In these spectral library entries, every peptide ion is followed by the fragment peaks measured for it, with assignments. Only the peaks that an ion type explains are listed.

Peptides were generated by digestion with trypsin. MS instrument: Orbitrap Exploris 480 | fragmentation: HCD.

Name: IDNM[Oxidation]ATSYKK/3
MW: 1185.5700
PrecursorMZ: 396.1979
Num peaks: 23
101.108 3 K immonium
129.103 100 y1-H2O
130.087 10 y1-NH3
136.076 9 Y immonium
147.113 17 y1
201.124 6 a2
229.119 6 b2
275.209 8 y2
343.162 4 b3
390.717 3 y7-CH4SO^2+
413.712 3 y7-H2O^2+
422.717 4 y7^2+
438.273 5 y3
490.198 4 b4
505.253 17 y9-CH4SO^2+
525.305 9 y4
528.740 3 y9-NH3^2+
537.252 19 y9^2+
608.342 4 y5-H2O
626.354 12 y5
697.391 14 y6
780.429 6 y7-CH4SO
844.427 3 y7
Estimated probability: 0.99